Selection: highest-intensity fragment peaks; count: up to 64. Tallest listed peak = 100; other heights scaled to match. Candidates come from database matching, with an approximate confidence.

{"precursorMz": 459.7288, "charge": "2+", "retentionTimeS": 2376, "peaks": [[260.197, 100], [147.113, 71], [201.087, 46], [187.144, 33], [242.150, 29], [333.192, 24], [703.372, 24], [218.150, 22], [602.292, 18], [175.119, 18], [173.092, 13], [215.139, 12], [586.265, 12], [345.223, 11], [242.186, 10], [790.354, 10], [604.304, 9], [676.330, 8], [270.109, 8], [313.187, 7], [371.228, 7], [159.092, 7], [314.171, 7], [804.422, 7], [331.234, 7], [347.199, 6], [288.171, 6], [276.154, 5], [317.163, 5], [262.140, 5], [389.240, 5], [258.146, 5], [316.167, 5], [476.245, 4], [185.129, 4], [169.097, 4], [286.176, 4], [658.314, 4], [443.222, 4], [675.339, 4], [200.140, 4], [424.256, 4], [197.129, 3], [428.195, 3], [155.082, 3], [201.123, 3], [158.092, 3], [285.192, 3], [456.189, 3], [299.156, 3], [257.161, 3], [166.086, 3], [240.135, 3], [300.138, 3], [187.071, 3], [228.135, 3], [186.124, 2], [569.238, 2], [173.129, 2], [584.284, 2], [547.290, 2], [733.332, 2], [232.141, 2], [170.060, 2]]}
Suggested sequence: KGMPGDWK
Confidence: confident, 99%
Calculated monoisotopic mass: 917.4429 Da | Share of listed intensity explained: 28% | Bonds covered: 5 of 7 | Residues whose order the peaks leave open: P4-D6
Fragment annotation: y1 (147.113); y2 (333.192); y5 (602.292); b6 (586.265); y7 (790.354); internal PGD (270.109); immonium W (159.092); b3 (317.163); y2-NH3 (316.167); b2-NH3 (169.097); internal PGDW (456.189); b3-H2O (299.156); b3-NH3 (300.138); b2 (186.124); b6-NH3 (569.238); y5-H2O (584.284); y6 (733.332)

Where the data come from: Species of origin: Rattus norvegicus. Sample conditions: strain: Sprague-Dawley; material: liver; treatment: none (standard diet alone); dose: 0 mg/kg body weight; medium: standard diet; time: 12 weeks. Enzymatic digestion was performed using trypsin. For these measurements the instrument was Q Exactive and fragmentation was done by HCD.